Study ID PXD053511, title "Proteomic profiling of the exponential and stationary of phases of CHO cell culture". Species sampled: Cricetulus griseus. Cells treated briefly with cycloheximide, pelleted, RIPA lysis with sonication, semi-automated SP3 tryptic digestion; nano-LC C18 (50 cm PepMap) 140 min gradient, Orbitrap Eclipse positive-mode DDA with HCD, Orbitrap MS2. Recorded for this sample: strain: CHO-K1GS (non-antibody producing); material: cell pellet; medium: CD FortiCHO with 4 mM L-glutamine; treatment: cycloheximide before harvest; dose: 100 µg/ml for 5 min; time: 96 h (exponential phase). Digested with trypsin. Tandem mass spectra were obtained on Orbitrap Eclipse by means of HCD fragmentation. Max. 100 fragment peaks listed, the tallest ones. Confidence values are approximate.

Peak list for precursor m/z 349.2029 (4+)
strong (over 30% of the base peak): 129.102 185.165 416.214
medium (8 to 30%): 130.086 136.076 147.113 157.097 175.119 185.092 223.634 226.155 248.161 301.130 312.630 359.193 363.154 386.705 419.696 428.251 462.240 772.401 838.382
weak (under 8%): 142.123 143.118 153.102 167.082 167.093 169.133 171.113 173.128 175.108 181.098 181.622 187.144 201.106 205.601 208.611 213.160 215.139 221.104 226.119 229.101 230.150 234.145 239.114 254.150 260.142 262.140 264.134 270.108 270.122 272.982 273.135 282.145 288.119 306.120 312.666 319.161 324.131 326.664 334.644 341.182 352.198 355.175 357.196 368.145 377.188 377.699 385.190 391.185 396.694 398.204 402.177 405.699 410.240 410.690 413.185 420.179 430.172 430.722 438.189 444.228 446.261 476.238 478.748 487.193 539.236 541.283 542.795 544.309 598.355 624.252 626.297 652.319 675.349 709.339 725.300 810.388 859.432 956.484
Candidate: VIPKPSPMKPGDK, probability 99%
Mods: none | Matched intensity: 46% | Observed mass: 1392.782 Da | Order not shown by the fragments: V1-I2
Identified fragments: {"147.113": "y1", "262.140": "y2", "319.161": "y3", "416.214": "y4", "208.611": "y4^2", "544.309": "y5", "675.349": "y6", "772.401": "y7", "386.705": "y7^2", "859.432": "y8", "956.484": "y9", "478.748": "y9^2", "542.795": "y10^2", "213.160": "b2", "129.102": "y1-H2O", "130.086": "y1-NH3", "398.204": "y4-H2O", "377.699": "y7-H2O^2", "185.165": "a2", "264.134": "internal-PSP-H2O", "270.108": "internal-PGD", "282.145": "internal-PSP", "357.196": "internal-PMK", "410.240": "internal-PKPS", "413.185": "internal-PSPM", "444.228": "internal-SPMK", "541.283": "internal-PSPMK", "626.297": "internal-PMKPGD"}
Likely co-fragmented peptide: LTHYHEGLPTTK [z=4] - b2 215.139, y2 248.161, b3 352.198, y4 446.261, b5 652.319, b7 838.382